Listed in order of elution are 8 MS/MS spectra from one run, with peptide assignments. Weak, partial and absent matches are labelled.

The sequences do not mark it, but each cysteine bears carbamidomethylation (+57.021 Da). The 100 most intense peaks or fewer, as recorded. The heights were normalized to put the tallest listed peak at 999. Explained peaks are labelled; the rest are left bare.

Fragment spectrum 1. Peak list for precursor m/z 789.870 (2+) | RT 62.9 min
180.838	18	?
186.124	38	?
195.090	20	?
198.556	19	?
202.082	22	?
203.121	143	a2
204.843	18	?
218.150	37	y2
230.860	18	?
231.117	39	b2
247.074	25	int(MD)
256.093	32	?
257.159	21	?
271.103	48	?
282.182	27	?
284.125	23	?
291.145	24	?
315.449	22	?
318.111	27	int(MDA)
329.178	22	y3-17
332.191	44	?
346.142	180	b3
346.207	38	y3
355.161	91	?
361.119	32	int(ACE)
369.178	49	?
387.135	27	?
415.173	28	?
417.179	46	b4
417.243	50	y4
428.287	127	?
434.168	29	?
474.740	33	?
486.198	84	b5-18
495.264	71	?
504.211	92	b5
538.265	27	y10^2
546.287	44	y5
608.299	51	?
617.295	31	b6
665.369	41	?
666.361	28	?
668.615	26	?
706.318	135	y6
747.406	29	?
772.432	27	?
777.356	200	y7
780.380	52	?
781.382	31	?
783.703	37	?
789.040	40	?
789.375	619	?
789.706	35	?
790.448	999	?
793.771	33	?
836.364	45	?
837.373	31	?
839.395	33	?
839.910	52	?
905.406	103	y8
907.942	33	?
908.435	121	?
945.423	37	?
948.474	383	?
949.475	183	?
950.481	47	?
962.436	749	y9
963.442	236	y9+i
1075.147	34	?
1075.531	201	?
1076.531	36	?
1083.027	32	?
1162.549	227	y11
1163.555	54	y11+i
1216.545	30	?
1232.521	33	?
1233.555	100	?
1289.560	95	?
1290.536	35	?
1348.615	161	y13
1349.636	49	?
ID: VMDASIGQACEAQAK 0.99
Share of listed intensity explained: 38%
Protein match: Signal recognition particle subunit SRP54 (SRP54, P61011)
Order not fixed by the main ion series: V1-M2, A14-K15

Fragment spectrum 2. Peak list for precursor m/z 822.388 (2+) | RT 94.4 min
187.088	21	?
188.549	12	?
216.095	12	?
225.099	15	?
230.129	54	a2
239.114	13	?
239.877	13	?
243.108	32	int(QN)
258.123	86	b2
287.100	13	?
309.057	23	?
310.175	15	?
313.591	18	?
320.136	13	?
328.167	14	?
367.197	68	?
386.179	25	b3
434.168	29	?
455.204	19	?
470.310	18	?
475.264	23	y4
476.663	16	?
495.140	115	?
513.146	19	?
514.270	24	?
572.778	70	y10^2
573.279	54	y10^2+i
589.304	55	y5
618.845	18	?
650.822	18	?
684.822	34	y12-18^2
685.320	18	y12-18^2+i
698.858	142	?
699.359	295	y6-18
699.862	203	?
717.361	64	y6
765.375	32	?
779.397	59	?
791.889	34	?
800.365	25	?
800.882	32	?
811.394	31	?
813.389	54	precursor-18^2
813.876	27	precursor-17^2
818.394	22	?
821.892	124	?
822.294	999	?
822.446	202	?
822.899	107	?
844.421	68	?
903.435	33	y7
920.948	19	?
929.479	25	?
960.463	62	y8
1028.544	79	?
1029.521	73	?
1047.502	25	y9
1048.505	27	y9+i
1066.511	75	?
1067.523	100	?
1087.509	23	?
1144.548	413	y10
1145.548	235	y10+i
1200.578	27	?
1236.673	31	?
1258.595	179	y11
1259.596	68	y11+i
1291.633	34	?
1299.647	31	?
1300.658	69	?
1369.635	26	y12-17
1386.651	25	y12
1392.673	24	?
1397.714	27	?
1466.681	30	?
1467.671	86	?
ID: AWQNPSGWQNQTAR 0.99
Share of listed intensity explained: 37%
Protein match: Melanoma-associated antigen D1 (MAGED1, Q9Y5V3)
Order not fixed by the main ion series: A1-W2, Q11-R14

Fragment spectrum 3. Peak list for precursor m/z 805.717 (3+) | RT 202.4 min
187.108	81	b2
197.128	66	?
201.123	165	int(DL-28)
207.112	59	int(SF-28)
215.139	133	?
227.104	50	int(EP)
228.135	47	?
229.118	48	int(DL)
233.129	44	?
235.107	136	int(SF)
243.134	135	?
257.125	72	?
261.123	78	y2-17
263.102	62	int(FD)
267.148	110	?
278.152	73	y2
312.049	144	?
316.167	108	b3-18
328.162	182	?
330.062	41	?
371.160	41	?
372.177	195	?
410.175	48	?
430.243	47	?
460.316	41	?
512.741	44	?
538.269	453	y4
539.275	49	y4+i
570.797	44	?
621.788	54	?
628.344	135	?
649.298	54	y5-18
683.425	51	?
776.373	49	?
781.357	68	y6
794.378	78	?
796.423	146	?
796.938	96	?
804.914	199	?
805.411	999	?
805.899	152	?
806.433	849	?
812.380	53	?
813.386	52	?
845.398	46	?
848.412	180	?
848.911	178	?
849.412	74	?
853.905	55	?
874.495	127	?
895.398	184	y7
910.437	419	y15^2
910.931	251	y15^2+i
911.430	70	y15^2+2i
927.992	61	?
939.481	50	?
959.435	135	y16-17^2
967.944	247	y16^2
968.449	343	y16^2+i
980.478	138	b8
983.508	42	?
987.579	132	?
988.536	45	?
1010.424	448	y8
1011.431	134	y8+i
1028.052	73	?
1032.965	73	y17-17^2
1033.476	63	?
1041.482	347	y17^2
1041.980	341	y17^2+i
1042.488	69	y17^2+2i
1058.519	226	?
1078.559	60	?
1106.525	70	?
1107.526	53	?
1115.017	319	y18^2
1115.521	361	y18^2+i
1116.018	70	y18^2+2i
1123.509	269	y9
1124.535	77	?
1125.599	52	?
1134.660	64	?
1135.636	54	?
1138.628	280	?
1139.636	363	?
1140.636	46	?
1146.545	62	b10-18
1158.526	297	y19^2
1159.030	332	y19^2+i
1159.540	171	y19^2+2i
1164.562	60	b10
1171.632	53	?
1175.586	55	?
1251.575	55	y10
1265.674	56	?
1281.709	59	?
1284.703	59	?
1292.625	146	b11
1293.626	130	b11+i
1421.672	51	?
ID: VSFFDLRDPSQIDNNEPYMK 0.99
Share of listed intensity explained: 49%
Protein match: Eukaryotic translation initiation factor 3 subunit I (EIF3I, Q13347)
Order not fixed by the main ion series: L6-D8, P9-S10, N15-E16, P17-Y18, M19-K20

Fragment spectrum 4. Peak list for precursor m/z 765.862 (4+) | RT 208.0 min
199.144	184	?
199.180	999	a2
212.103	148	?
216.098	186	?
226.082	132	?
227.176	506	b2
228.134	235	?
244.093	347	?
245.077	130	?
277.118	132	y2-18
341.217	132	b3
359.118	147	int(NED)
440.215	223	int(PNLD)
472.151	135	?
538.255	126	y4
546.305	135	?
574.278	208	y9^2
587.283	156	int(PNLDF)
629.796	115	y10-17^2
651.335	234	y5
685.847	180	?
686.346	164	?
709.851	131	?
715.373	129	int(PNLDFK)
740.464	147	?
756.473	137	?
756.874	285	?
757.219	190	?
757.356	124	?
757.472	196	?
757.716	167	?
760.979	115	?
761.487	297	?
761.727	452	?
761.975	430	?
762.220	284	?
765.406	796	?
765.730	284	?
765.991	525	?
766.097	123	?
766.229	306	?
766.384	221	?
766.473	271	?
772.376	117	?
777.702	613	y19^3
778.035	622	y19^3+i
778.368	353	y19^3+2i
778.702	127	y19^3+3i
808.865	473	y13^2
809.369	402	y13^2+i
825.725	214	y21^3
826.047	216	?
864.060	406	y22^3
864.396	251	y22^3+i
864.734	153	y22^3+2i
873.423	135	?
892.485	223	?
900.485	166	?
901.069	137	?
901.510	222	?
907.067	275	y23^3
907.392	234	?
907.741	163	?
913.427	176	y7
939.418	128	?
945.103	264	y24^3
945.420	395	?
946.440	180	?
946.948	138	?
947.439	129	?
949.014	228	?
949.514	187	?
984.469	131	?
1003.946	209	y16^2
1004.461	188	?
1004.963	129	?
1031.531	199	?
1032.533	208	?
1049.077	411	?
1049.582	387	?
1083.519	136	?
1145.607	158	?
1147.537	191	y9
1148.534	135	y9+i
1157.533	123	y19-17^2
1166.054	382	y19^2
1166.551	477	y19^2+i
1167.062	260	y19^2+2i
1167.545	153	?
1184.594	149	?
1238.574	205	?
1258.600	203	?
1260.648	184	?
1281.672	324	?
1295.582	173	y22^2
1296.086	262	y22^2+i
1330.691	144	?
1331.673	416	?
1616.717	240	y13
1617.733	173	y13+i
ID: ILNEDGSPNLDFKPEDQPHFDIKDEF picked at isotope +1 0.70; alternatively ILNEDGSPN(+0.98)LDFKPEDQPHFDIKDEF 0.10; alternatively ILN(+0.98)EDGSPNLDFKPEDQPHFDIKDEF 0.10
Protein match: Neudesin (NENF, Q9UMX5)

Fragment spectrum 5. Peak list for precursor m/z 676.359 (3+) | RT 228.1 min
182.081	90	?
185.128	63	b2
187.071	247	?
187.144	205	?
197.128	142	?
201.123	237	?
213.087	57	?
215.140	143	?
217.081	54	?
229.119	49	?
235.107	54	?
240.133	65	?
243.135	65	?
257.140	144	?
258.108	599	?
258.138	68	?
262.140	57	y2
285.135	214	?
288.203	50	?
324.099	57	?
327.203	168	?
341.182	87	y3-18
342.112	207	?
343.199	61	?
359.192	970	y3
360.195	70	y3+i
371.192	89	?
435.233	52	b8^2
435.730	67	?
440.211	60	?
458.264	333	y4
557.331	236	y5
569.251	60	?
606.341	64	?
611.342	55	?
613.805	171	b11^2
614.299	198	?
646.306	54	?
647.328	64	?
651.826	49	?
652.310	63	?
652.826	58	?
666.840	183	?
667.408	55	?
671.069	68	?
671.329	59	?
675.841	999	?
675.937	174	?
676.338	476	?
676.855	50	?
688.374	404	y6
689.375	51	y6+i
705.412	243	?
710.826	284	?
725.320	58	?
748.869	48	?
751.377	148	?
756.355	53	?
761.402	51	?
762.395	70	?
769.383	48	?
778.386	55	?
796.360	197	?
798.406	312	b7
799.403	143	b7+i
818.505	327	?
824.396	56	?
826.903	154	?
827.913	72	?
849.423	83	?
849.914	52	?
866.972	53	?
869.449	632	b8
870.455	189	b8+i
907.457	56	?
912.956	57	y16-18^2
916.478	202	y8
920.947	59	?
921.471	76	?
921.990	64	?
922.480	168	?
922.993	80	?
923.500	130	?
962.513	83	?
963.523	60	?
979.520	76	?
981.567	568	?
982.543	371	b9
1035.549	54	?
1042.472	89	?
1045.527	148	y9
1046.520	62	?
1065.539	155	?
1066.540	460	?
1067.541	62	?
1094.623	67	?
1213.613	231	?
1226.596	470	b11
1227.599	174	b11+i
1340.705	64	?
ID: AINDRLDAIEDLMVVPDK 0.99
Share of listed intensity explained: 33%
Protein match: DNA mismatch repair protein Msh6 (MSH6, P52701)
Order not fixed by the main ion series: A1-I2, N3-D7, D17-K18

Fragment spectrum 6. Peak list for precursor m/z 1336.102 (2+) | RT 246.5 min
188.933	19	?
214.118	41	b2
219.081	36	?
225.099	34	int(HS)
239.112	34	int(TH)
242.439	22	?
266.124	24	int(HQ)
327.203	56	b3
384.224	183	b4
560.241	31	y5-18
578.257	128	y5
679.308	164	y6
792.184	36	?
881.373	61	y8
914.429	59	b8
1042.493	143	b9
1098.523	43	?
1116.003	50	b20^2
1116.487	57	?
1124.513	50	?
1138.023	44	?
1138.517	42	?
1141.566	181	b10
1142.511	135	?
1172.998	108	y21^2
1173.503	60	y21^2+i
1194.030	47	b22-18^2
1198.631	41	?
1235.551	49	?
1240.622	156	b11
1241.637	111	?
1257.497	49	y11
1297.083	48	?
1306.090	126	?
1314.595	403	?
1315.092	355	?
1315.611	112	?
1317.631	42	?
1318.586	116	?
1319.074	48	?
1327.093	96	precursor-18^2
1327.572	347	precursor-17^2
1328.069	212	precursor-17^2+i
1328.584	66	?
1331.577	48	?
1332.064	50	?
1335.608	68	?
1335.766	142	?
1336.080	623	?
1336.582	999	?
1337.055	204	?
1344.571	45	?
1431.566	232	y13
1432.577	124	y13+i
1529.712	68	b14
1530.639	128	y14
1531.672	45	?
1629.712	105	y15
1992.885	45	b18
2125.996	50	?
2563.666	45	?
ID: (+43.01)-GILGYTEHQVVSSDFNSDTHSSTF 0.99
Share of listed intensity explained: 41%
Protein match: Glyceraldehyde-3-phosphate dehydrogenase (GAPDH, P04406)
Order not fixed by the main ion series: G1-I2, Y5-H8, F15-N16, S17-D18, S21-F24

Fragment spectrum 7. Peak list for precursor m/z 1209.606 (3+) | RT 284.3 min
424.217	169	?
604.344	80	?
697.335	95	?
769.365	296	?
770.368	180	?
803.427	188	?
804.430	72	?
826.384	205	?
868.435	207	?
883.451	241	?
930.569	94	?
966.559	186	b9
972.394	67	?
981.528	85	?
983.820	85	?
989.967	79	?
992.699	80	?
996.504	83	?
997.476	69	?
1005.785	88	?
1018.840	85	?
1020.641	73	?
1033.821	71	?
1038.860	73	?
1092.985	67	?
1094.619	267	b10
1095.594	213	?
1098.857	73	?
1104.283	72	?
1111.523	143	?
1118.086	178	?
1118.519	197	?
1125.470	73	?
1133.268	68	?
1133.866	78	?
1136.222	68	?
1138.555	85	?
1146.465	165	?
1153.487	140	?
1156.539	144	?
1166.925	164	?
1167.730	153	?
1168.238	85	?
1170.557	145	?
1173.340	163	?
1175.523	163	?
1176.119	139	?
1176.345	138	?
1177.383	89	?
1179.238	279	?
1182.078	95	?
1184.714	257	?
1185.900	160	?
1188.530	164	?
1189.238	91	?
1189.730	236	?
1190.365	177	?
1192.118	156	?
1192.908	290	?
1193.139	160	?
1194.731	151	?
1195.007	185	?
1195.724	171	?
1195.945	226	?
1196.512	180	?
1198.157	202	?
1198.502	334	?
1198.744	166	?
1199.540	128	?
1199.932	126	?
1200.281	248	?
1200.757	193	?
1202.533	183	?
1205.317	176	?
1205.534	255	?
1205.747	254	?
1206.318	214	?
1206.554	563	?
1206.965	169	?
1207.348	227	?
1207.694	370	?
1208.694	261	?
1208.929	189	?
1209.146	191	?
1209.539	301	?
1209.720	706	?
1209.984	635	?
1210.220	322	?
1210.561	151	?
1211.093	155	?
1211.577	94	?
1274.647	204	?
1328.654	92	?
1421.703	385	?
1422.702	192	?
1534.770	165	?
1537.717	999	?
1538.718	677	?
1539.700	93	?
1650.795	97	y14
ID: IIPTLEEGLQLPSPTATSQLPLESDAVECLNYQ 0.60; alternatively anything else 0.40

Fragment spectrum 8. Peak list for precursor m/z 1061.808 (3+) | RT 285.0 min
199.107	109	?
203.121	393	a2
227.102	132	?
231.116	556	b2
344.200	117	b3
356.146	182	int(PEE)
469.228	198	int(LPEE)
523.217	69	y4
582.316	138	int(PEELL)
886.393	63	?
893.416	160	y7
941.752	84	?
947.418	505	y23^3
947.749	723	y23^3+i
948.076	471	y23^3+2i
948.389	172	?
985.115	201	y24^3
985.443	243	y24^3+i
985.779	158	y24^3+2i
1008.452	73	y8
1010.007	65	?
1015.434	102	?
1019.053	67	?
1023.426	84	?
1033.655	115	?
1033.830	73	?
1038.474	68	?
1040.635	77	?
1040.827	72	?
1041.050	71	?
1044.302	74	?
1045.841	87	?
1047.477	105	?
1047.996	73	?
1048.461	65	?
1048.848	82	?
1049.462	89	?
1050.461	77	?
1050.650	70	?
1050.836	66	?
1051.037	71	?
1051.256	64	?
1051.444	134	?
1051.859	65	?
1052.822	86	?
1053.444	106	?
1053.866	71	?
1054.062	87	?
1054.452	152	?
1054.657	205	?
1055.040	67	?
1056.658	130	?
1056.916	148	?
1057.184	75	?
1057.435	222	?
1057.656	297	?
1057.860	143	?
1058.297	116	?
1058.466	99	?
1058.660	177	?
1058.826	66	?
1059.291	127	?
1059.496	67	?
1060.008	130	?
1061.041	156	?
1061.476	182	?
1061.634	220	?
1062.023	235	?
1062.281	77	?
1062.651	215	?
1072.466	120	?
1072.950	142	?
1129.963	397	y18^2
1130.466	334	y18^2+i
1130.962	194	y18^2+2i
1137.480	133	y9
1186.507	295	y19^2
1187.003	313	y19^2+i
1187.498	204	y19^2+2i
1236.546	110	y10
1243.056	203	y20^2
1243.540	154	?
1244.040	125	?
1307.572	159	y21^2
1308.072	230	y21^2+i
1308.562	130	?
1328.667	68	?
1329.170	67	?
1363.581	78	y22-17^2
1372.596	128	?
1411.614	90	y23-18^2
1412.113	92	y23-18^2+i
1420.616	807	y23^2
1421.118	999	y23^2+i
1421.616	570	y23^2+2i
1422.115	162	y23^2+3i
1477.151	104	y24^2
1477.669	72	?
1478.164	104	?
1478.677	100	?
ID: MVLPEELLDDEEYEEIVEDVRDECSK 0.99
Share of listed intensity explained: 57%
Protein match: Splicing factor U2AF 65 kDa subunit (U2AF2, P26368)
Order not fixed by the main ion series: M1-V2, P4-E5, D9-I16, V20-D22, E23-K26

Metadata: The sample was taken from Homo sapiens. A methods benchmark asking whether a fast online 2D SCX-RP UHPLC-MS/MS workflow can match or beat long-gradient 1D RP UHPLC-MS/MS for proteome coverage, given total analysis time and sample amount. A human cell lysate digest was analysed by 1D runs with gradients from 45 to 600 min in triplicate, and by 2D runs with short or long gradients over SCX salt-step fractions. Fragmentation = HCD.